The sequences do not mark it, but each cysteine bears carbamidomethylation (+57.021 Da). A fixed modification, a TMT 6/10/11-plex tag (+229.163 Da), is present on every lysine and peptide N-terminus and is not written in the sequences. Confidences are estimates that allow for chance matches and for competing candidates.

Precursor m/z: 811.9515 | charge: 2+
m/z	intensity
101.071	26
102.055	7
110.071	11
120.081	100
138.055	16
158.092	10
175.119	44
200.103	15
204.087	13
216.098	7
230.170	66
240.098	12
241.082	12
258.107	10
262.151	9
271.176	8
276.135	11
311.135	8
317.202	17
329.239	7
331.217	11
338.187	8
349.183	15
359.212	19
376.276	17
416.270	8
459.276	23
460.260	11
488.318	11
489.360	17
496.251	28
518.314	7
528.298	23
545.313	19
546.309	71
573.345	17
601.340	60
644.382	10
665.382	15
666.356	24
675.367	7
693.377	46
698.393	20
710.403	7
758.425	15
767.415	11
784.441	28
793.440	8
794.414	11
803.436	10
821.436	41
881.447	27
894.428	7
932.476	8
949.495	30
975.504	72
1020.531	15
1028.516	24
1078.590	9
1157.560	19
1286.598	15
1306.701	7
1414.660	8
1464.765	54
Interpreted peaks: 102.055 [imm(E)] | 120.081 [imm(F)] | 158.092 [y1-NH3+] | 175.119 [y1+] | 230.170 [cleaved tag] | 271.176 [y2-NH3+] | 317.202 [b1+] | 416.270 [b2+] | 488.318 [y4+] | 545.313 [b3+] | 644.382 [b4+] | 758.425 [b5+] | 803.436 [precursor-NH3++] | 1078.590 [y9+] | 1306.701 [y11+]
Likeliest peptide: SVEVNFTESLLR
Confidence: very high, 99%
Modifications: only the fixed ones | Calculated mass: 1621.8878 Da | From protein: Programmed cell death protein 10 (PDCD10, Q9BUL8) | Species: Homo sapiens | Order not fixed by the main ion series: F6-E8, S9-L11

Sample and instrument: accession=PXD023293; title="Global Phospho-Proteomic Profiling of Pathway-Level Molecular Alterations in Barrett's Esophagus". Sample origin: Homo sapiens. Sample conditions: material: esophageal biopsy; multiplexed: Barrett's esophagus, paired adjacent normal and non-Barrett's control biopsies. Enzyme used for proteolysis: trypsin. Analysis was carried out on Q Exactive HF-X. Fragment m/z values are singly charged equivalents where a charge could be assigned, and as recorded otherwise.